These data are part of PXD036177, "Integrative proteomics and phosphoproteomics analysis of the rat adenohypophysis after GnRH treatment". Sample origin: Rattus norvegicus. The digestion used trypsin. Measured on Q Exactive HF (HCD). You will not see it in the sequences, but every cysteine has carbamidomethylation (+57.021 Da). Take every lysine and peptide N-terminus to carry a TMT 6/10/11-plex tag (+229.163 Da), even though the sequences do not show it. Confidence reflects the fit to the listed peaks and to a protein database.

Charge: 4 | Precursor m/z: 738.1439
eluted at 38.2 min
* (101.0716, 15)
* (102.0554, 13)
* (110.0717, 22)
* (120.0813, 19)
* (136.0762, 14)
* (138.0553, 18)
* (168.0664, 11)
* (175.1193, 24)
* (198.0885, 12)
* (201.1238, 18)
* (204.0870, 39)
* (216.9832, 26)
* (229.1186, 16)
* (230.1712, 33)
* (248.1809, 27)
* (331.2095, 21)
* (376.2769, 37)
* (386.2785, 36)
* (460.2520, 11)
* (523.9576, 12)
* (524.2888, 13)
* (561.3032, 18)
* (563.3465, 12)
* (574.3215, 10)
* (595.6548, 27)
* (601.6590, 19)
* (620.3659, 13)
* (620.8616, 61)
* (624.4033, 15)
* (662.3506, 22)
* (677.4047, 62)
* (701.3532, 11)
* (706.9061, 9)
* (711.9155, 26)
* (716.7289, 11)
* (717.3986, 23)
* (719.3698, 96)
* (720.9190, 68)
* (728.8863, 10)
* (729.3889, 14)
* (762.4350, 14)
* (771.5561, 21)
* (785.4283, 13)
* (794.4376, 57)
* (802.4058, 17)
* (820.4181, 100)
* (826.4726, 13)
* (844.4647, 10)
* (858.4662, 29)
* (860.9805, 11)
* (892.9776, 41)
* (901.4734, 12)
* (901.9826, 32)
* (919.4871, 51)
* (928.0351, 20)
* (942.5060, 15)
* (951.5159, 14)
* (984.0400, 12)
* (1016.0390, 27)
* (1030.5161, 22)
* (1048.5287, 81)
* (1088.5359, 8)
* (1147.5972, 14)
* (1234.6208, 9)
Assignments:
101.0716 → Imm-Q
102.0554 → Imm-E
175.1193 → y1
201.1238 → LS internal
229.1186 → DL internal
230.1712 → whole tag
331.2095 → y3
386.2785 → b3 2+
460.2520 → y4
561.3032 → y5
563.3465 → b6 2+
620.8616 → b7 2+
662.3506 → y6
677.4047 → b8 2+
701.3532 → y7-H2O
711.9155 → b9-H2O 2+
719.3698 → y7
720.9190 → b9 2+
771.5561 → b3
785.4283 → b10-H2O 2+
794.4376 → b10 2+
802.4058 → y8-H2O
820.4181 → y8
858.4662 → b11 2+
892.9776 → b12-H2O 2+
901.4734 → y9-H2O
901.9826 → b12 2+
919.4871 → y9
942.5060 → b13-H2O 2+
951.5159 → b13 2+
1016.0390 → b14 2+
1030.5161 → y10-H2O
1048.5287 → y10
1147.5972 → y11
1234.6208 → y12
Proposed peptide: ALKPPCDLSM[Oxidation]QSVEVTGTTEGVR [high]
Chemical formula: C119[13C]8H215N31[15N]2O42S2
Explained intensity: 69%
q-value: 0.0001
Protein's organism: Rattus norvegicus
Neutral mass: 2948.546 Da
Residues the ladder does not order: A1-K3, P4-C6, G21-V22